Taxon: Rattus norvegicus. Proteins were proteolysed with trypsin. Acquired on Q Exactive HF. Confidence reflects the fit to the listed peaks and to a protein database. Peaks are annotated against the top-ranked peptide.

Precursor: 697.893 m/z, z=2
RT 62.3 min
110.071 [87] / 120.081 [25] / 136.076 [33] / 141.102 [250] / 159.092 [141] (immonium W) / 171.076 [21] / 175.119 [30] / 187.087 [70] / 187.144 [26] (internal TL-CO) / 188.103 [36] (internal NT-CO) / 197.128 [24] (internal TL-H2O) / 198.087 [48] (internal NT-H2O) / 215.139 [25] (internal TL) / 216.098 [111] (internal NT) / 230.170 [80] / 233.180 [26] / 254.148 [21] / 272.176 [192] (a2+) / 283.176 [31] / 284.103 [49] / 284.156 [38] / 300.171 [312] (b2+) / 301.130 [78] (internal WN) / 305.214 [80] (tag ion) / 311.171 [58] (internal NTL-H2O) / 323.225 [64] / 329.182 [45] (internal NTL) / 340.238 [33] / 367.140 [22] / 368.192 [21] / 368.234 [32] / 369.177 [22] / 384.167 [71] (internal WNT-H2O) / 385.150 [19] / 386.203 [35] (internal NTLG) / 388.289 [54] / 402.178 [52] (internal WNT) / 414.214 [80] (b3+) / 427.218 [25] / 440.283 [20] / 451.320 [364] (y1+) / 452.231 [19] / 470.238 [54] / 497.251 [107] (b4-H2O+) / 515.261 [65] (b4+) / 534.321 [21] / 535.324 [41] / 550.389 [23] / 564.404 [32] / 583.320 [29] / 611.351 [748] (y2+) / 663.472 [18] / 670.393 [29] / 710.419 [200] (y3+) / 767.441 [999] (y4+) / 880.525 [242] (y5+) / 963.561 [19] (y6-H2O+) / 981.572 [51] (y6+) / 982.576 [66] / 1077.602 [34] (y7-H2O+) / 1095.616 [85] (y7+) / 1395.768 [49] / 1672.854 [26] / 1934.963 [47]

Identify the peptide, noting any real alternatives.
LWNTLGVC[Carbamidomethyl]K[TMTpro]
Reliability: very strong
Other contenders: none